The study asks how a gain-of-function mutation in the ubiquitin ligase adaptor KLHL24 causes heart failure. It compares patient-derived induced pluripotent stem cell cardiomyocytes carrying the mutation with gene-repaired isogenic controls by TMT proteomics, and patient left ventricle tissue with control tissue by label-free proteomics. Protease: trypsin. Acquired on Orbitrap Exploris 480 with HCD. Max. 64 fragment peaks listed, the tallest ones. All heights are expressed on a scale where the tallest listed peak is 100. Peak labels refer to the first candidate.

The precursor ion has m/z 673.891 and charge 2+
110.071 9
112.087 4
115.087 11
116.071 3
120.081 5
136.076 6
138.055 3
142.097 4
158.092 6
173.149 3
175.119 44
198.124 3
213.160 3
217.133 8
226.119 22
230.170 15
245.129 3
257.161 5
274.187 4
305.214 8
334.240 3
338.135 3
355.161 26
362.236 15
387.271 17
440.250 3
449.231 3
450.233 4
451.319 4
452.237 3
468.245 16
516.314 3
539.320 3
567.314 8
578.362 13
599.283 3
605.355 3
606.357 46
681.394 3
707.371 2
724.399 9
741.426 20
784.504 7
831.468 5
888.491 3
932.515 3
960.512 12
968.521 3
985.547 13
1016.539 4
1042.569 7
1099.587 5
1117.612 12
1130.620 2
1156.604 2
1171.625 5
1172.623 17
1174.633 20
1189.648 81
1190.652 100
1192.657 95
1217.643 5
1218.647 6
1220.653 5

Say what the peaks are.
mz,ion
175.119,y(1)
274.187,y(2)
387.271,y(3)
516.314,y(4)
741.426,y(6)
888.491,y(7)
985.547,y(8)
362.236,b(1)
606.357,b(3)
831.468,b(5)
960.512,b(6)
158.092,y(1)-17
257.161,y(2)-17
724.399,y(6)-17
968.521,y(8)-17
334.240,a(1)
578.362,a(3)
932.515,a(6)
355.161,int. PQE
468.245,int. PQEL
567.314,int. PQELV
599.283,int. PFPQE
112.087,imm R-17
120.081,imm F
305.214,cleaved tag

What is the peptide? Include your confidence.
[+304.2071]-GPFPQELVR [99%]

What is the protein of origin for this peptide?
Cadherin-2 (CDH2, P19022), residues 174 to 182.

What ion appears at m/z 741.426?
m/z 741.426 is labelled y(6), which refers to the last 6 residues (PQELVR), charge 1+.

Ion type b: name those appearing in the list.
b1, b3, b5 and b6.